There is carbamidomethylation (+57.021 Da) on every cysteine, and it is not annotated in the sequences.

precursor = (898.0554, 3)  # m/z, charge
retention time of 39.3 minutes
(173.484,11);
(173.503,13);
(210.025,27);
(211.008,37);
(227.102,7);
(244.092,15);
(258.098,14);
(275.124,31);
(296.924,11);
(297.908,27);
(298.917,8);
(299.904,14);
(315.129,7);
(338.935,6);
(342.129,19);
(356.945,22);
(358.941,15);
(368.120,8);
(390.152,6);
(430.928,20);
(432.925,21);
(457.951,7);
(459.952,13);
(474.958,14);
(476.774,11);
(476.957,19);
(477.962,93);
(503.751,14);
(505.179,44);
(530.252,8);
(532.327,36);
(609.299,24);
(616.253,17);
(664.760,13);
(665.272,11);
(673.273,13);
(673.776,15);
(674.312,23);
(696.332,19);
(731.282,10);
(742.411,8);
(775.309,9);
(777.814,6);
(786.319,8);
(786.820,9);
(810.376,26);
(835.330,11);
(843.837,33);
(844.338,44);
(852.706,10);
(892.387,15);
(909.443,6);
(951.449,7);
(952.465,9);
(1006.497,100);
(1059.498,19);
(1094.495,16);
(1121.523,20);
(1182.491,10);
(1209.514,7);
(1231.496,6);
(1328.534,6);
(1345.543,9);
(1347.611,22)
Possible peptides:
1. HHDDPEKEQDNPEDPVNSPYSSR [99%]
Error: +0.4 ppm
Intensity explained: 52%
Protein: Glucose-6-phosphate exchanger SLC37A2 (Slc37a2, Q9WU81)
Measured neutral mass: 2691.144 Da
Order not shown by the fragments: P5-D10, P12-E13, P19-R23
Peak annotations: int(PE) 227.102; int(QD) 244.092; b2 275.124; int(DPE) 342.129; int(HDD) 368.120; b3 390.152; y9²⁺ 503.751; b4 505.179; y5 609.299; b10²⁺ 616.253; b11-NH3²⁺ 664.760; b11²⁺ 673.273; b11²⁺ iso1 673.776; y12²⁺ 674.312; y6 696.332; b13-NH3²⁺ 777.814; b13²⁺ 786.319; b13²⁺ iso1 786.820; y7 810.376; b14-NH3²⁺ 835.330; b14²⁺ 843.837; b14²⁺ iso1 844.338; prec-NH3³⁺ 892.387; y8 909.443; y9 1006.497; y19²⁺ 1094.495; y10 1121.523; y21²⁺ 1209.514; b10 1231.496; b11 1345.543; y12 1347.611

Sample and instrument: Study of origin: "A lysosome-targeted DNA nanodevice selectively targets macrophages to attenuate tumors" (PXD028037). Species of origin: Mus musculus. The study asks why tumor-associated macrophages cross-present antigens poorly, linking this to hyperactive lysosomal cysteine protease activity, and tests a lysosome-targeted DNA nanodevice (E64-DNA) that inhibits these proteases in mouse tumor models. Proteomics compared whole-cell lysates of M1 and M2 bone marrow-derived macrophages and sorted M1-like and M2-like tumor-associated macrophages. The proteins underwent trypsin digestion. Fragmentation was carried out by HCD, with Orbitrap Fusion Lumos as the instrument.